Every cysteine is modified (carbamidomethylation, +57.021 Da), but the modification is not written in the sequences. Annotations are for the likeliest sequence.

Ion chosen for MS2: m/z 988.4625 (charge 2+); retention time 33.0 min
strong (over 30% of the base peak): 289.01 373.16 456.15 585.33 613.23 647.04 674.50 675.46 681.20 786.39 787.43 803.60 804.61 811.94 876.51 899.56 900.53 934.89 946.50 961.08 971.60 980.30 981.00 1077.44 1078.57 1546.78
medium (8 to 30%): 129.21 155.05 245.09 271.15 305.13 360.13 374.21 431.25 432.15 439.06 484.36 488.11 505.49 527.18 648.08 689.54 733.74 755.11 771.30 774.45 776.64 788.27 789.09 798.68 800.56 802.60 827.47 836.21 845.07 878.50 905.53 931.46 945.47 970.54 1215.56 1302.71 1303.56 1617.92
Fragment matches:
y3 +PEK	373.16
y6 +PGF	674.50
y7 +K	802.60
y8 +P	899.56
b2 +CK	289.01
b3 +A	360.13
b4 +A	431.25
b5 +G	488.11
b9	1077.44
b11 +PK	1302.71
y1-H2O	129.21
b2-H2O	271.15
b6-NH3	585.33
b8-NH3	931.46
precursor-NH3++	980.30
Proposed peptide: CKAAGNCWEPKPGFPEK (99%)
Modifications: only the fixed ones | Chemical formula: C87H130N24O25S2 | Calculated mass: 1974.9080 Da | Error: +1.2 ppm | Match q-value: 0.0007 | Precursor neutral mass: 1974.910 Da | Residues the ladder does not order: C1-K2, N6-E9, P12-F14, P15-K17

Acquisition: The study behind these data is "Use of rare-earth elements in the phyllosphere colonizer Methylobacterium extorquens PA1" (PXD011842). The analysed material came from Methylorubrum extorquens PA1. Experimental condition: strain: PA1; material: bacterial cells. The protease here was trypsin. The fragmentation method was HCD, and the measurements were made on Orbitrap Fusion. Fragment tolerance: 0.5 m/z.